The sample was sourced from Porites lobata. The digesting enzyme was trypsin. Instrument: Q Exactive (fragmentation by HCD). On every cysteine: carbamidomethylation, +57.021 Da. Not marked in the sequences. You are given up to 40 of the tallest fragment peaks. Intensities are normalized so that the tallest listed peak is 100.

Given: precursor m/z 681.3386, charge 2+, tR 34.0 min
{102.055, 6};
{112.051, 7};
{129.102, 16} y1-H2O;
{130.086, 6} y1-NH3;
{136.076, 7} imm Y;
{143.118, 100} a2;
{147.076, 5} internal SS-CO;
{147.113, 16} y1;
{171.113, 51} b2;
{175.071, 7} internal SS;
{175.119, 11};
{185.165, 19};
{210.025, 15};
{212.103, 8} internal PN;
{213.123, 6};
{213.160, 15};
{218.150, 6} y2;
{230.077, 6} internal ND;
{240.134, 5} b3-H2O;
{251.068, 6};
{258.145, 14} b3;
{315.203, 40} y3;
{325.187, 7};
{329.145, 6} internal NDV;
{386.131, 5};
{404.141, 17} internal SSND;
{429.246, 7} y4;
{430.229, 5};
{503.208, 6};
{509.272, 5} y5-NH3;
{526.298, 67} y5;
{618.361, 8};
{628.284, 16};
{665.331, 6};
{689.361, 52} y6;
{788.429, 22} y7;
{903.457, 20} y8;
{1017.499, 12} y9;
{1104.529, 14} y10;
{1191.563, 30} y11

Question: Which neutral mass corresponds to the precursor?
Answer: Taking the proton mass 1.00728 off the m/z and then multiplying by 2 gives 1360.663 Da.

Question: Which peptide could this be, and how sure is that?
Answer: {"AVSSNDVYPNPAK": "firm, 99%"}

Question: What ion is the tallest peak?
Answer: Peak m/z 143.118 -> a2: the first 2 residues (AV), charge 1+, minus CO.

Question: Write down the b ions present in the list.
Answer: b2 and b3.